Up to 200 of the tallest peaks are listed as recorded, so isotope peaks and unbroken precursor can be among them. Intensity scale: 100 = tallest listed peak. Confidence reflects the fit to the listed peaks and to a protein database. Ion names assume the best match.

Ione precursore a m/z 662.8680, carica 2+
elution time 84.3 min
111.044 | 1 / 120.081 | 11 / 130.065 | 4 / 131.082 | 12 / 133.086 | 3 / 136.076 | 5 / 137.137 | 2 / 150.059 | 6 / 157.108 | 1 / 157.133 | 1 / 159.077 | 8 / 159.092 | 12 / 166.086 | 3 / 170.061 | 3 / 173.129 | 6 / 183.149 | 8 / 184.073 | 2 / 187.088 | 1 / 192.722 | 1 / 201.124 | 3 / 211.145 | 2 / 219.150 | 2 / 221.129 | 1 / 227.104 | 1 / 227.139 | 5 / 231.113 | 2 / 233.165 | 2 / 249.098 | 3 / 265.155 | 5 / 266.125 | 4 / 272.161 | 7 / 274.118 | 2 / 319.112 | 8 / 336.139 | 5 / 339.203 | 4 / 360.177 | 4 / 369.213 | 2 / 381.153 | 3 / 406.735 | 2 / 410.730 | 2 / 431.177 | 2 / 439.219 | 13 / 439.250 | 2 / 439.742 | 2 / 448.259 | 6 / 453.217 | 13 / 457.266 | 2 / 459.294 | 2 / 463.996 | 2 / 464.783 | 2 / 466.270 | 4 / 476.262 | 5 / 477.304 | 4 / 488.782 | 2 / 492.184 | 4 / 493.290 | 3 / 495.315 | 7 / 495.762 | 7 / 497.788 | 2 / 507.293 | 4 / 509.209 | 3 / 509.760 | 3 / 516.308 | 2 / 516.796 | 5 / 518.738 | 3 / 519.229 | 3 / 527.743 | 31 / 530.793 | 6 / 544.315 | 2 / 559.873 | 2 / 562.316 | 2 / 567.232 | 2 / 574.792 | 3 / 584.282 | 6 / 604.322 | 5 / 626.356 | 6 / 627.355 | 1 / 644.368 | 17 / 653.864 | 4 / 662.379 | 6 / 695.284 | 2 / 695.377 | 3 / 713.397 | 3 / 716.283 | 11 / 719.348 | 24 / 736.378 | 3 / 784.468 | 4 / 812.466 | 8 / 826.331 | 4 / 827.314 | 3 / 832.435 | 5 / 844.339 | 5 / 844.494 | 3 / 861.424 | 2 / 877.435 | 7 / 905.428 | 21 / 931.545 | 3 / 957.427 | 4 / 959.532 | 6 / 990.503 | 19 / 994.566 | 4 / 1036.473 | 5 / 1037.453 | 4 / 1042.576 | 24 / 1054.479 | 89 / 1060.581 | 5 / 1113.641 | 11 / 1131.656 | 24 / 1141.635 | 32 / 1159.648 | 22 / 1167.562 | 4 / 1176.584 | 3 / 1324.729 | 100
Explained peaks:
120.081 Imm-F
166.086 y1
265.155 y2
406.735 b7^2
530.793 b9^2
653.864 p-H2O^2
695.377 b6-H2O
713.397 b6
784.468 a7
812.466 b7
959.532 b8
1042.576 b9-H2O
1060.581 b9
1131.656 a10
1141.635 b10-H2O
1159.648 b10
1324.729 p
Proposed peptide: RPTEKTVFTVF
Match probability: 0.99
Lower-ranked matches: -
Mods: none
Chemical formula: C62H97N15O17
Calculated mass: 1323.7187 Da
Mass error: +2.1 ppm
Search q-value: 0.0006
Precursor neutral mass: 1323.721 Da
Stretches of unproven order: R1-T6

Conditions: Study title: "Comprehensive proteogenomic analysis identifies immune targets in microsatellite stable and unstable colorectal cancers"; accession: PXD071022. In terms of species, the sample is from Homo sapiens. Sample details: material: primary tumor tissue (colon); clinical group: gastrointestinal stromal tumor; extract: HLA class I peptides (W6/32 immunoprecipitation). Data were acquired on peptides that had not been treated with a protease. Instrument | Orbitrap Ascend.